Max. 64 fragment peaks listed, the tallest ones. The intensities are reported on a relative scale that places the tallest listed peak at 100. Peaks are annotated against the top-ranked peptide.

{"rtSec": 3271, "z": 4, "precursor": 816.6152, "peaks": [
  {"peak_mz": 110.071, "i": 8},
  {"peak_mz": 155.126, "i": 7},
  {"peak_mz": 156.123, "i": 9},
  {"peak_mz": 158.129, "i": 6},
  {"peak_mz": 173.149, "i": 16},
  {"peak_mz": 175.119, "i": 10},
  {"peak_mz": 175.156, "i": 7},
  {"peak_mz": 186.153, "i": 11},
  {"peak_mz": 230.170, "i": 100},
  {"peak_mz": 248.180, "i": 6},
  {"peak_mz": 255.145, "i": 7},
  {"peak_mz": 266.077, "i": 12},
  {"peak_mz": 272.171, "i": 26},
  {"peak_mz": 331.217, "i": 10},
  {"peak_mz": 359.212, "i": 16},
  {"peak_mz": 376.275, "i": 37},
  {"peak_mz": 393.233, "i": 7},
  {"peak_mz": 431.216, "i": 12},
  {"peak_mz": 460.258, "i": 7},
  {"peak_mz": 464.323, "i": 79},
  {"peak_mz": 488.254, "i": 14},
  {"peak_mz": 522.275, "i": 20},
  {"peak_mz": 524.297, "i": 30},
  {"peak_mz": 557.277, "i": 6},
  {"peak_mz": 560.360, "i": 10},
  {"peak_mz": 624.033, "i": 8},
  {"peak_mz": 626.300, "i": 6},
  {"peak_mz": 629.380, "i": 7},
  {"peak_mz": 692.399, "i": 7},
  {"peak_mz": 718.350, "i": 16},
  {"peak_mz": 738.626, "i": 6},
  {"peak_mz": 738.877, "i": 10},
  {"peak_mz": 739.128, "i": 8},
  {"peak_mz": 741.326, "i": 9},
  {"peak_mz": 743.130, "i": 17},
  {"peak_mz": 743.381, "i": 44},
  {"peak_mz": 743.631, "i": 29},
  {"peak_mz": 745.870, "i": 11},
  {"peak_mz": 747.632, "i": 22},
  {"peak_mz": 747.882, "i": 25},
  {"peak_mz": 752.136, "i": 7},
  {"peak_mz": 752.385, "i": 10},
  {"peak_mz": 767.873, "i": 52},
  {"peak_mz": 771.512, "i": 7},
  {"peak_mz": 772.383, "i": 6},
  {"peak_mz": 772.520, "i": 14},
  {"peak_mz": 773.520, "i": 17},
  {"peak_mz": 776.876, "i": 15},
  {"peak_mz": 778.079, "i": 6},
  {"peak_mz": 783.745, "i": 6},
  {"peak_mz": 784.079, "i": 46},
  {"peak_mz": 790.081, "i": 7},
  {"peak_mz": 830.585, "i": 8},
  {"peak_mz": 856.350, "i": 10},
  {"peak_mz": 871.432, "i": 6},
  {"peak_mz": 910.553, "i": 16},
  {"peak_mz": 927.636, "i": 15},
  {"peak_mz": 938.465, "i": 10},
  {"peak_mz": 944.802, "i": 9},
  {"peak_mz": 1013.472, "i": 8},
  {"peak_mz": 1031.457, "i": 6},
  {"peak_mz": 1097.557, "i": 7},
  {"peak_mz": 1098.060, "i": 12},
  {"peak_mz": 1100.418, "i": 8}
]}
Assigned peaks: 376.275 -> y1 +K[+229.1629]; 830.585 -> y3 +PK[+229.1629]; 927.636 -> y4 +P; 464.323 -> y4²⁺; 359.212 -> b1 +[+229.1629]-E; 488.254 -> b2 +E; 692.399 -> y8-H3PO4²⁺; 1097.557 -> y12-H2O²⁺; 1098.060 -> y12-NH3²⁺; 557.277 -> b3-H3PO4; 331.217 -> a1; 460.258 -> a2; 230.170 -> whole tag
Possible peptides:
1. [+229.1629]-EES[+79.9663]S[+79.9663]DDEDK[+229.1629]ES[+79.9663]EEEPPK[+229.1629]K[+229.1629] [85%]
Chemical formula: C116[13C]16H214N25[15N]4O59P3 | Monoisotopic mass: 3262.4268 Da | Precursor mass error: +1.5 ppm | Explained intensity: 32% | Backbone bonds with an ion: 5 of 17 | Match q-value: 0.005 | Source protein: Protein DEK (DEK, P35659) | Species: Homo sapiens | Precursor neutral mass: 3262.432 Da | Order not fixed by the main ion series: S3-E14, P16-K17

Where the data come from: The sample was obtained from Homo sapiens. The digest was prepared with trypsin. The data come from Q Exactive.